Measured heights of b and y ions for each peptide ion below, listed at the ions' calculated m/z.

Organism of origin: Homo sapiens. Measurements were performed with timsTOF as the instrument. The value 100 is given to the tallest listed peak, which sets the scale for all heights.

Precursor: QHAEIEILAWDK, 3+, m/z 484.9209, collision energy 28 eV
(262.14,46.95%) <y2>
(266.12,46.26%) <b2>
(337.16,59.86%) <b3>
(448.22,34.69%) <y3>
(466.20,29.93%) <b4>
(519.26,97.27%) <y4>
(579.29,58.50%) <b5>
(632.34,51.71%) <y5>
(708.33,63.96%) <b6>
(745.42,40.82%) <y6>
(821.42,100.00%) <b7>

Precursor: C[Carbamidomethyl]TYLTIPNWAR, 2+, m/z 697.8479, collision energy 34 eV
(546.28,19.46%) <y4>
(639.28,100.00%) <b5>
(643.33,37.74%) <y5>
(752.36,25.29%) <b6>
(849.42,65.77%) <b7>
(963.46,10.50%) <b8>
(1149.54,37.35%) <b9>

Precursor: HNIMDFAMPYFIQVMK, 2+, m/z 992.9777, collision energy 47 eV
(252.11,39.99%) <b2>
(365.19,39.99%) <b3>
(496.23,47.19%) <b4>
(505.28,63.18%) <y4>
(611.26,36.79%) <b5>
(618.36,44.80%) <y5>
(758.33,40.80%) <b6>
(765.43,61.62%) <y6>
(829.37,38.40%) <b7>
(960.41,39.21%) <b8>
(1025.55,100.00%) <y8>
(1156.59,45.61%) <y9>
(1220.52,8.00%) <b10>
(1227.63,16.00%) <y10>
(1489.72,19.20%) <y12>
(1608.73,32.79%) <b13>
(1620.76,28.81%) <y13>

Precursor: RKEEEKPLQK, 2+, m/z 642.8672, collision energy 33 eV
(388.26,43.24%) <y3>
(414.25,67.58%) <b3>
(485.31,100.00%) <y4>
(613.40,31.54%) <y5>
(672.33,98.19%) <b5>
(800.43,64.84%) <b6>
(871.49,44.14%) <y7>
(897.48,44.14%) <b7>
(1010.56,32.42%) <b8>